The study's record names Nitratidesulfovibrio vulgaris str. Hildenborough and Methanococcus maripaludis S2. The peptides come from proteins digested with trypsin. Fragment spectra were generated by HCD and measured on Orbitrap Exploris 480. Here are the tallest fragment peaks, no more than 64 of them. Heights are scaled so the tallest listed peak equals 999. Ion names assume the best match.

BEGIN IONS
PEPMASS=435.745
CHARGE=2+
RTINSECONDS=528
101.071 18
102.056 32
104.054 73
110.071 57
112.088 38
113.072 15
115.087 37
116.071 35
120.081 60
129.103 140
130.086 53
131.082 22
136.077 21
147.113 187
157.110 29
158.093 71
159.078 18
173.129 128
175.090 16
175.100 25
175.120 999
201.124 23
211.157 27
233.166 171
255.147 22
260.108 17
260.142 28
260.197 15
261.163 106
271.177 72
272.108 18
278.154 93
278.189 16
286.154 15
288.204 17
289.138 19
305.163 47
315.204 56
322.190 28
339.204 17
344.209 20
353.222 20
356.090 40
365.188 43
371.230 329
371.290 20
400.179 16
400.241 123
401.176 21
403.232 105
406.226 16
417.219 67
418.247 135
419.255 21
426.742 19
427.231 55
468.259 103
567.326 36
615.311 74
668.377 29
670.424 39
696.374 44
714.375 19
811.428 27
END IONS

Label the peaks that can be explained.
y1 175.120, y3 403.232, b4 468.259, y5 615.311, y1-17 158.093, parent-17(2+) 427.231, b6 696.374, Imm-R-17 112.088, b5 567.326, Imm-E 102.056, a6 668.377, y1-18 157.110, y6 714.375, parent-18(2+) 426.742, y2-18 286.154

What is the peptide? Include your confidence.
#1 RVPDVER (prob. 0.99)

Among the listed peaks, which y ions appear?
y1, y3, y5 and y6.

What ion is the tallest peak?
The identity of the m/z 175.120 peak is y1: the last residue (R), charge 1+.